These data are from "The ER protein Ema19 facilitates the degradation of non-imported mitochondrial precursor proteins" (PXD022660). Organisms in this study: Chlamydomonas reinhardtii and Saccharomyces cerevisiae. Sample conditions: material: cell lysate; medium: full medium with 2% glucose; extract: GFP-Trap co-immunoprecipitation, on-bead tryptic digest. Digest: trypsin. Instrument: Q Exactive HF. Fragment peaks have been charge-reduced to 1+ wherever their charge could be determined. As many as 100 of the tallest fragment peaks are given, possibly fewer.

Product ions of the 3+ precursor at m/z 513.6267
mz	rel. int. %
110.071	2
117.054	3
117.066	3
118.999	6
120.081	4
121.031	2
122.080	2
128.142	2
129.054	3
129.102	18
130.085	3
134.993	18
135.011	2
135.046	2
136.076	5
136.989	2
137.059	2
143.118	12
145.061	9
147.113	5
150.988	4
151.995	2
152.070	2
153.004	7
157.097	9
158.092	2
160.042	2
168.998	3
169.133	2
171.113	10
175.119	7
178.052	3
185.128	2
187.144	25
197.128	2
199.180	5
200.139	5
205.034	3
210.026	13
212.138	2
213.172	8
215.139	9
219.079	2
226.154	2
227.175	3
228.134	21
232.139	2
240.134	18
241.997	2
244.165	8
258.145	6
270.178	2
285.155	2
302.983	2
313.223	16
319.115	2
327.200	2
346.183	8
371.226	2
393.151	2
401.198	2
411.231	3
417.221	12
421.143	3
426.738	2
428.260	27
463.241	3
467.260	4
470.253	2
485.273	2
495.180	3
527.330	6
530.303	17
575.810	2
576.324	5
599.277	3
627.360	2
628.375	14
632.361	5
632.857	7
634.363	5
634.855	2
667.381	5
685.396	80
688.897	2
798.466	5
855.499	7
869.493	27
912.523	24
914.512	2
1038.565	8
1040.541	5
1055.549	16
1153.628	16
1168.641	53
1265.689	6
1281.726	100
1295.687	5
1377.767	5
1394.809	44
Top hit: [Carbamyl]-TLLIADSRRPEPK (confidence 80%)
Peak labels: 117.066 is a1 | 129.102 is y1-H2O | 130.085 is y1-NH3 | 145.061 is b1 | 147.113 is y1 | 226.154 is y2-H2O | 240.134 is b2-H2O | 244.165 is y2 | 258.145 is b2 | 371.226 is b3 | 426.738 is y7-NH3++ | 632.361 is y11-H2O++ | 632.857 is y11-NH3++ | 688.897 is y12-H2O++ | 869.493 is y7 | 1055.549 is y9 | 1168.641 is y10 | 1281.726 is y11 | 1377.767 is y12-NH3 | 1394.809 is y12